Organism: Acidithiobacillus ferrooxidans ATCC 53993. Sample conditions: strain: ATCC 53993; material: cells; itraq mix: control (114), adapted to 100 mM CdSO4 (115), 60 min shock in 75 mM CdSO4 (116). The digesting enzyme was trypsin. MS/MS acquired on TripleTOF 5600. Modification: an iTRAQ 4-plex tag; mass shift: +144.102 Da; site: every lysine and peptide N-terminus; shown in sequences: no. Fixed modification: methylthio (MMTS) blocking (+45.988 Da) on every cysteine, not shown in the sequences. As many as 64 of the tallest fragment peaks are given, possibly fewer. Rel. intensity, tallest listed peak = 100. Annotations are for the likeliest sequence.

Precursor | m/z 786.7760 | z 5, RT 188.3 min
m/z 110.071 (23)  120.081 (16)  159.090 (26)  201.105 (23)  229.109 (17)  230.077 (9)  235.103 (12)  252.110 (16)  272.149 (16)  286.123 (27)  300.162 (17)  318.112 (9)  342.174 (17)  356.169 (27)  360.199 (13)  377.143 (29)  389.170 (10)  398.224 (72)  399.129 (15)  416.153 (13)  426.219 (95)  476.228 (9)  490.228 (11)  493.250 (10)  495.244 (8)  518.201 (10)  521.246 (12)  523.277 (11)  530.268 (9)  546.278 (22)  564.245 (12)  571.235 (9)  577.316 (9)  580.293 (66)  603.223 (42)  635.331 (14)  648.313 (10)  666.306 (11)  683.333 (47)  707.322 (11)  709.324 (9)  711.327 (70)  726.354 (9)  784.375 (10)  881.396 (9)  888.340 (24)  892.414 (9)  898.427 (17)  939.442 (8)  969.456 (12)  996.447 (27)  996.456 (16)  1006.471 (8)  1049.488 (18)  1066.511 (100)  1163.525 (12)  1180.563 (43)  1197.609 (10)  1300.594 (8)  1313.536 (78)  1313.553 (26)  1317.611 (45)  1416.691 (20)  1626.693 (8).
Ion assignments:
y3	360.20
y4	546.28
y5	683.33
y5++	342.17
y6	784.38
y7	898.43
y8	969.46
y9	1066.51
y10	1180.56
y11	1317.61
y12	1416.69
b3	426.22
b4	523.28
b5	580.29
b6	711.33
b6++	356.17
b8	939.44
b9	996.45
b10++	564.25
b12	1313.55
b15	1626.69
b28+++	1049.49
y5-NH3	666.31
y7-NH3	881.40
y8-H2O++	476.23
y10-NH3	1163.53
y11-NH3	1300.59
a3	398.22
int(ND)	230.08
int(PGM)	286.12
int(MAD)	318.11
int(NDF)	377.14
int(WND)	416.15
int(NDFL)	490.23
int(PANTH)	521.25
int(PGMPMG)	571.24
int(PMGMAD)	603.22
int(PANTHW)	707.32
immonium H	110.07
immonium F	120.08
immonium W	159.09
Leading candidate: SGHPGMPMGMADIAEVLWNDFLVHNPANTHWANR
Confidence: very high
Modified residues: only the fixed ones
Formula: C171[13C]3H257N50[15N]O48S3
Explained intensity: 75%
Protein's organism: Acidithiobacillus ferrooxidans
Neutral mass: 3928.844 Da